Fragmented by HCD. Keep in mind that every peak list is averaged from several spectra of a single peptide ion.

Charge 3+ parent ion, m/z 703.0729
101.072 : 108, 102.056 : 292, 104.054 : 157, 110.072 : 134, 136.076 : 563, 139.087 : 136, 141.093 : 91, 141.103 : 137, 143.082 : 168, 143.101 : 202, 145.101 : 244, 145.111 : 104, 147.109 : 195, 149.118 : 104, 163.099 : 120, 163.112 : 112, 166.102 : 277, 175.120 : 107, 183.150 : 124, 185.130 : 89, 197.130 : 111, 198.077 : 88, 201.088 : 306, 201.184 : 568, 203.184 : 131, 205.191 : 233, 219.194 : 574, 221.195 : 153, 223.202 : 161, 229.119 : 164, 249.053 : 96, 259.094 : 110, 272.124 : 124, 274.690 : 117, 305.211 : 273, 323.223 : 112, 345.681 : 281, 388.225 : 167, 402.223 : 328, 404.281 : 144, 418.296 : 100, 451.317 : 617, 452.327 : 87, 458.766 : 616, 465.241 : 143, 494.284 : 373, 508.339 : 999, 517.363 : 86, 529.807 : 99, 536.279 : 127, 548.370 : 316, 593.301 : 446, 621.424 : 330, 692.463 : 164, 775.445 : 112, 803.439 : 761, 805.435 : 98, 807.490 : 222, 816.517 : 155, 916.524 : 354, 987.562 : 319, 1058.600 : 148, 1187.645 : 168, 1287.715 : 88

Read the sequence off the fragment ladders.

Neutral mass 2106.197 Da (precursor m/z 703.0729, 3+).

Take water plus a proton (19.018) as the start and read the y series from the C-terminus:
y1 451.317: +432.299 = K(+304.21)
y2 508.339: +57.022 = G
y3 621.424: +113.085 = L/I
y4 692.463: +71.039 = A
y5 807.490: +115.027 = D
Between the last y ion and the whole peptide (MH+): 1299.71 = a gap that this step does not resolve

b series, reading in from the N-terminus, initial value a proton (1.007):
b ion 465.241: +464.234 = a gap that could be C + G, after taking off the terminal +304.21
b ion 536.279: +71.038 = A
b ion 593.301: +57.022 = G
b ion 803.439: +210.138 = a gap that could be L/I + P
b ion 916.524: +113.085 = L/I
b ion 987.562: +71.038 = A
b ion 1058.600: +71.038 = A
b ion 1187.645: +129.045 = E

Given the precursor mass, the b ion at 1187.645 and the y ion at 807.490 break bonds that are 113.08 apart: L/I

These singly charged ions give only part of the sequence: {464.234}AG{210.138}LAAELDALGK(+304.21). L stands for leucine or isoleucine, which have the same mass.

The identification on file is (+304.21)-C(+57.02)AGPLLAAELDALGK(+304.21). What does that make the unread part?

(+304.21)-C(+57.02) weighs 464.236, for the gap of 464.234.
PL weighs 210.137, for the gap of 210.138.
The whole peptide comes to 2106.197 Da, against 2106.197 measured.

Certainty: high
Explained peaks: {"102.056": "imm. E", "272.124": "AAE internal", "305.211": "whole tag", "451.317": "y1", "452.327": "y1 iso1", "465.241": "b1", "508.339": "y2", "536.279": "b2", "593.301": "b3", "621.424": "y3", "692.463": "y4", "775.445": "a5", "803.439": "b5", "807.490": "y5", "916.524": "b6", "987.562": "b7", "1058.600": "b8", "1187.645": "b9"}